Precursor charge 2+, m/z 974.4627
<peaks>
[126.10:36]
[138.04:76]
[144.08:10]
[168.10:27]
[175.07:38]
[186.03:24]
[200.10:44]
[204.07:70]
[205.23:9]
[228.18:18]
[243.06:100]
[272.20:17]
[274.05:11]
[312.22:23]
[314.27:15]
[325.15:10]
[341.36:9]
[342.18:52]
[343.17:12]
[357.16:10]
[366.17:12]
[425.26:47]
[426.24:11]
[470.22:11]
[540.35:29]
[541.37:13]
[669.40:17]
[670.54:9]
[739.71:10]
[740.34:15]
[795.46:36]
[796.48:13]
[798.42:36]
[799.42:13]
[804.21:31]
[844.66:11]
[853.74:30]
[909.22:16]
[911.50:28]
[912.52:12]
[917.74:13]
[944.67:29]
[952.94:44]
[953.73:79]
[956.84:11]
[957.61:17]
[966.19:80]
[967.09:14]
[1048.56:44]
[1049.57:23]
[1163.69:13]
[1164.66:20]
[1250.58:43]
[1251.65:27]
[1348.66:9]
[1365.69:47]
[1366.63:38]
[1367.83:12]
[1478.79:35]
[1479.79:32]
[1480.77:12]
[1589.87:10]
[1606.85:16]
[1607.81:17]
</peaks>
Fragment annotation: b2 at 243.06 | b3 at 342.18 | y3 at 425.26 | y11 at 1365.69 | y8 at 1048.56 | y10 at 1250.58 | y1 at 175.07 | y11 13C at 1366.63 | y6 at 798.42 | y12 at 1478.79 | y12 13C at 1479.79 | y13^2+ at 804.21 | y14^2+ at 853.74 | y4 at 540.35 | y7 at 911.50 | y10 13C at 1251.65 | y8 13C at 1049.57 | y2 at 312.22 | y5 at 669.40 | y13 13C at 1607.81 | y13 at 1606.85 | y12^2+ at 740.34 | a3 at 314.27 | y4 13C at 541.37 | y9 at 1163.69 | y6 13C at 799.42 | y15^2+ at 917.74 | y7 13C at 912.52 | b4 at 470.22 | y3 13C at 426.24 | y14-H2O^2+ at 844.66 | b3-NH3 at 325.15 | y11-NH3 at 1348.66 | y5 13C at 670.54
Assignment: (carb)-AQVQLDSDHLEEDIHR 0.80

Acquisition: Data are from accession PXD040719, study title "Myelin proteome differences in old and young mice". The sample comes from Mus musculus. Proteolytic enzyme: trypsin. Peptides were fragmented with HCD and the spectra were recorded on Orbitrap Fusion Lumos. Fragment tolerance: 0.5 m/z.